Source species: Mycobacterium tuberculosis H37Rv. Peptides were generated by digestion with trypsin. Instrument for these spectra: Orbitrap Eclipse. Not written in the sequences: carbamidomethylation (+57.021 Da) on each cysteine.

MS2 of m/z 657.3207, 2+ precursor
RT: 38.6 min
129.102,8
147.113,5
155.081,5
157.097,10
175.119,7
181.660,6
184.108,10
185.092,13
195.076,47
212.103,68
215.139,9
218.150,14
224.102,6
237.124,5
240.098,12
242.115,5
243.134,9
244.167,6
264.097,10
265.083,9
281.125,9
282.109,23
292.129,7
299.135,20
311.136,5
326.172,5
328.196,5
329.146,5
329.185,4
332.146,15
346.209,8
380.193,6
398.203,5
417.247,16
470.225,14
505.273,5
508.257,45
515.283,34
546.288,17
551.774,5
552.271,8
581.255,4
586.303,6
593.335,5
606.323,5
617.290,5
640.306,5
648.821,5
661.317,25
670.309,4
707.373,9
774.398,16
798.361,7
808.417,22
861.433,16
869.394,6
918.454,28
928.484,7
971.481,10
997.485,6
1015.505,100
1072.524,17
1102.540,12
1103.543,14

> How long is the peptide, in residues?
Length: 13 residues.

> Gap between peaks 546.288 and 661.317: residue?
The step is 115.029; aspartate (D) has residue mass 115.027 and matches it.

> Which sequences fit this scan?
NPSPGSLDEAQAK
Confidence: 99%

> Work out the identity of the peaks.
- y1-H2O, 129.102
- y1, 147.113
- internal-PG, 155.081
- internal-PS-CO, 157.097
- a2, 184.108
- internal-PS, 185.092
- b2-NH3, 195.076
- b2, 212.103
- y2, 218.150
- internal-SPG-H2O, 224.102
- internal-SPG, 242.115
- b3-H2O, 281.125
- b3-NH3, 282.109
- b3, 299.135
- internal-EAQ-H2O, 311.136
- y3-H2O, 328.196
- internal-EAQ, 329.146
- y3-NH3, 329.185
- y3, 346.209
- y4, 417.247
- internal-PGSLD, 470.225
- y10²⁺, 508.257
- y5, 546.288
- y11²⁺, 551.774
- y6, 661.317
- y7, 774.398
- y8, 861.433
- y9, 918.454
- y10, 1015.505
- y11, 1102.540
- y11 13C, 1103.543
Further peaks fit a co-eluting peptide: IETYTTTTTGAR [z=2] - y1 175.119, b2 243.134, y5 505.273, y6 606.323, y7 707.373, y8 808.417, y9 971.481, y10 1072.524